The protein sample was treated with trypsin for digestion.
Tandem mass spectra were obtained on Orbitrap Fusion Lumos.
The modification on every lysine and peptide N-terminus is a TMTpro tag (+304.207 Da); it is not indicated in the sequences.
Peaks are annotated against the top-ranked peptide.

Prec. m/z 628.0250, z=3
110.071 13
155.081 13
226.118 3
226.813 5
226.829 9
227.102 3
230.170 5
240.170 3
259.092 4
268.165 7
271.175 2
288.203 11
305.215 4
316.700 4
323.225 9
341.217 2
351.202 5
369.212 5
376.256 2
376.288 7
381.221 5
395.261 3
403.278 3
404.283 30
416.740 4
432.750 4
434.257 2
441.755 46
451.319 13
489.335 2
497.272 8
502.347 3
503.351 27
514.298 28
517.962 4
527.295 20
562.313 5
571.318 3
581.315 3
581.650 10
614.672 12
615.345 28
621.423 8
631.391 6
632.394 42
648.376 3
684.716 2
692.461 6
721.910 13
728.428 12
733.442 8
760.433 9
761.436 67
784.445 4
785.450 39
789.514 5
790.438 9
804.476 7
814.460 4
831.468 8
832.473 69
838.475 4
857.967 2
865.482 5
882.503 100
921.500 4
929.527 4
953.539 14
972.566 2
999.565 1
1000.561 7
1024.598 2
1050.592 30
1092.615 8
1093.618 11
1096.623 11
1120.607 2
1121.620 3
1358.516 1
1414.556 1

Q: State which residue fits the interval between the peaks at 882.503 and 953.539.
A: A difference of 71.036 is observed; it matches alanine (A), residue mass 71.037.

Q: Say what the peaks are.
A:
882.503: y8
832.473: b5
761.436: b4
441.755: y8++
632.394: b3
785.450: y7
1050.592: y10
404.283: b1
514.298: y4
615.345: y5
503.351: b2
953.539: y9
155.081: PG internal
728.428: y6
288.203: y2
733.442: a4
497.272: y4-NH3
1000.561: b7
268.165: PGI internal
804.476: a5
376.288: a1
369.212: PGIT internal
865.482: y8-NH3
432.750: y8-H2O++
259.092: EE internal
929.527: b6
814.460: b5-H2O
305.215: cleaved tag
226.118: APG internal
227.102: PE internal
1121.620: y11
271.175: y2-NH3
972.566: a7

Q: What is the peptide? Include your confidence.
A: VVEEAPAPGITPELR
Estimated probability: 99%